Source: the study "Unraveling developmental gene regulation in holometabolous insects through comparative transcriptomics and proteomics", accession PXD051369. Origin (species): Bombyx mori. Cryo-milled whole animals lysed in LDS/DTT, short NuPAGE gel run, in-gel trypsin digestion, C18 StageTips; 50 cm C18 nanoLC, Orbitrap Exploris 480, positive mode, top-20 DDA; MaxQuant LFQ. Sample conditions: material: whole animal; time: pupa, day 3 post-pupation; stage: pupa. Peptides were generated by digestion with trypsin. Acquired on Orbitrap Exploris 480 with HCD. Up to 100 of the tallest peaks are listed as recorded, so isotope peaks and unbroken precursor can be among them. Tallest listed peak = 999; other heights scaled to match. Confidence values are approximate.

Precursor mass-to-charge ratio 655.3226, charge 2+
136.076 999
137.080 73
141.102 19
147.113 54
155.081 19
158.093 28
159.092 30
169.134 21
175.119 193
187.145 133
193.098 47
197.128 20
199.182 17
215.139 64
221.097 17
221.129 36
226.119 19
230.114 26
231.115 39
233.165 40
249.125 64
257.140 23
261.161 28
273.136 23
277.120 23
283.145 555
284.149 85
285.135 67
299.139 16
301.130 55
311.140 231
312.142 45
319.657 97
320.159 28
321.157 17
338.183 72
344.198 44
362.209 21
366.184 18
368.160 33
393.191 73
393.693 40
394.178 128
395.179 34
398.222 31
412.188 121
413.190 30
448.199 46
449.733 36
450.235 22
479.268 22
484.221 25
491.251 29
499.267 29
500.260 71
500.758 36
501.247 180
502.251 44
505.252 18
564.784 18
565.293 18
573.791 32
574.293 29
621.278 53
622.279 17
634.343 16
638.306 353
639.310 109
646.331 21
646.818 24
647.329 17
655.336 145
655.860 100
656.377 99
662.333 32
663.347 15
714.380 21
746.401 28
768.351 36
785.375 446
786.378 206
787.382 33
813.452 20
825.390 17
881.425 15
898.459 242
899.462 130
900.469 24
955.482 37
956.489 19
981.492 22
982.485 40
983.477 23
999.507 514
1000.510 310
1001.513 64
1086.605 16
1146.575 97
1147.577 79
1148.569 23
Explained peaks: 175.119: y1 +R | 338.183: y2 +Y | 501.247: y3 +Y | 638.306: y4 +H | 319.657: y4^2 | 785.375: y5 +F | 393.191: y5^2 | 898.459: y6 +L | 449.733: y6^2 | 999.507: y7 +T | 500.260: y7^2 | 1146.575: y8 +F | 573.791: y8^2 | 311.140: b2 +YF | 412.188: b3 +T | 158.093: y1-17 | 321.157: y2-17 | 484.221: y3-17 | 621.278: y4-17 | 768.351: y5-17 | 881.425: y6-17 | 981.492: y7-18 | 982.485: y7-17 | 491.251: y7-18^2 | 564.784: y8-18^2 | 394.178: b3-18 | 283.145: a2 | 187.145: int TL-28 | 197.128: int TL-18 | 215.139: int TL | 221.129: int FT-28 | 231.115: int FT-18 | 233.165: int LF-28 | 249.125: int FT | 257.140: int FH-28 | 261.161: int LF | 273.136: int HY-28 | 285.135: int FH | 301.130: int HY | 344.198: int FTL-18 | 362.209: int FTL | 398.222: int LFH | 448.199: int FHY | 499.267: int TLFH | 136.076: immonium Y | 137.080: immonium Y 13C | 284.149: a2 13C | 312.142: b2 13C | 320.159: y4^2 13C | 393.693: y5^2 13C | 395.179: b3-18 13C | 413.190: b3 13C | 450.235: y6^2 13C | 500.758: y7^2 13C | 502.251: y3 13C | 574.293: y8^2 13C | 622.279: y4-17 13C | 639.310: y4 13C | 786.378: y5 13C | 787.382: y5 13C2 | 899.462: y6 13C | 900.469: y6 13C2 | 1000.510: y7 13C | 1001.513: y7 13C2 | 1147.577: y8 13C
Leading candidate: YFTLFHYYR
ID confidence: near certain, 99%
Calculated mass: 1308.6291 Da | Mass error: +1.1 ppm | Backbone bonds with an ion: 8 of 8 | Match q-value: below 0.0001